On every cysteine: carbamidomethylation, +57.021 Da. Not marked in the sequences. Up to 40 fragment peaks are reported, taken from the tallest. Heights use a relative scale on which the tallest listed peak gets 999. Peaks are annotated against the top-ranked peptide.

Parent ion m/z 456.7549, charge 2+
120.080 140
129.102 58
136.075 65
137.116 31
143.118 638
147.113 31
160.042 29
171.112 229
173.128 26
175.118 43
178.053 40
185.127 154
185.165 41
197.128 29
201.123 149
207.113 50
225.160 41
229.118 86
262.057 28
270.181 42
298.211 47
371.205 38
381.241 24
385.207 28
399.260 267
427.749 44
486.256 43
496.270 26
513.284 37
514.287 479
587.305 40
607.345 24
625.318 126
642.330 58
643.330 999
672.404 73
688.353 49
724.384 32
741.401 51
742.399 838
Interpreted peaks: 185.13 (y1), 298.21 (y2), 399.26 (y3), 514.29 (y4), 643.33 (y5), 742.40 (y6), 171.11 (b2), 270.18 (b3), 625.32 (y5-H2O), 724.38 (y6-H2O), 143.12 (a2), 201.12 (int VE-CO), 229.12 (int VE)
Call: GLVEDTLR(+10.01)
Reliability: 0.99
Calculated mass: 911.4952 Da; Intensity explained: 77%; Bond coverage: 6 of 7; Observed mass: 911.495 Da

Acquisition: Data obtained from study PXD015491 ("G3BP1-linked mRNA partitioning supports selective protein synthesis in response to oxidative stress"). Species of origin: Homo sapiens. Sample conditions: strain: PC-3; material: cells; extract: streptavidin pull-down of APEX-biotinylated proteins; silac mix: light empty-vector APEX control and heavy APEX-G3BP1. Proteolysis was carried out with trypsin. Mass spectrometer: Orbitrap Fusion Lumos. Fragmentation method: HCD.